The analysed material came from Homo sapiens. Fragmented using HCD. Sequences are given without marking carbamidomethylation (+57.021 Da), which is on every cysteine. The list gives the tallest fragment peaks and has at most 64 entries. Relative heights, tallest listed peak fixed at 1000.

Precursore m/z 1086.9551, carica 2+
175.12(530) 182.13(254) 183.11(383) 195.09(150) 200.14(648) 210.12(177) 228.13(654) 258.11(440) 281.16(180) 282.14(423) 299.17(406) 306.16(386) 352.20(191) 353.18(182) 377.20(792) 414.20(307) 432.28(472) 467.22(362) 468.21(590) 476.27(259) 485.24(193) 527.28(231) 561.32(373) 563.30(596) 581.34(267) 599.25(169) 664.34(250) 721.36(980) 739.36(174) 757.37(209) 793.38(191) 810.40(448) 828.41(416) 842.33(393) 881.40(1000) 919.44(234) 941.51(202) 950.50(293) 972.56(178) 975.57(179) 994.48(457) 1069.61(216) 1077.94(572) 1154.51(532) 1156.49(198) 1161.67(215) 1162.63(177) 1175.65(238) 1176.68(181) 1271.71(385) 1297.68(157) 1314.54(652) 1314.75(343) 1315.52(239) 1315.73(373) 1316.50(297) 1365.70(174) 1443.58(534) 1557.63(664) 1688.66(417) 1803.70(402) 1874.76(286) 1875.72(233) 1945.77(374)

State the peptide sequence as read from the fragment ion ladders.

For precursor m/z 1086.9551 and charge 2+: neutral mass 2171.896 Da.

y series | from C-terminus | start H2O + H+ (19.018):
y1 175.12: +156.10 = R
y2 306.16: +131.04 = M
y3 377.20: +71.04 = A
y4 476.27: +99.07 = V
y5 563.30: +87.03 = S
y6 664.34: +101.04 = T
y7 721.36: +57.02 = G
y8 881.40: +160.04 = C(+57.02)
y9 994.48: +113.08 = L/I
y10 1154.51: +160.03 = C(+57.02)
y11 1314.54: +160.03 = C(+57.02)
y12 1443.58: +129.04 = E
y13 1557.63: +114.05 = N
y14 1688.66: +131.03 = M
y15 1803.70: +115.04 = D
y17 1945.77: +142.07 = tentatively A + A
Difference between MH+ and the last y ion: 227.13 = perhaps A + R, or L/I + N, or Q + V (order unknown)

The b-ion series, read from the N-terminus, with a start of 1.007 (one proton):
b2 228.13: +227.12 = perhaps A + R, or L/I + N, or Q + V (order unknown)
b3 299.17: +71.04 = A
b? 485.24: +186.07 = perhaps W, or A + D, or E + G (order unknown)

Given the precursor mass, the b ion at 299.17 and the y ion at 1803.70 break bonds that are 71.04 apart: A

From these steps alone: <gap 227.12>AADMNECCLCGTSVAMR. Each L may be isoleucine.

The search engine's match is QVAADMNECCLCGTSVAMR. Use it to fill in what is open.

- QV: calculated 227.127, observed 227.12
The peptide's calculated mass is 2171.889 Da.

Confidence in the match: very strong
Identified fragments: 175.12 y1, 200.14 a2, 210.12 b2-H2O, 228.13 b2, 258.11 internal AAD, 281.16 b3-H2O, 282.14 b3-NH3, 299.17 b3, 306.16 y2, 352.20 b4-H2O, 353.18 b4-NH3, 377.20 y3, 467.22 b5-H2O, 468.21 b5-NH3, 476.27 y4, 485.24 b5, 563.30 y5, 599.25 b6-NH3, 664.34 y6, 721.36 y7, 842.33 b8-NH3, 881.40 y8, 994.48 y9, 1077.94 parent-H2O^2+, 1154.51 y10, 1314.54 y11, 1443.58 y12, 1557.63 y13, 1688.66 y14, 1803.70 y15, 1945.77 y17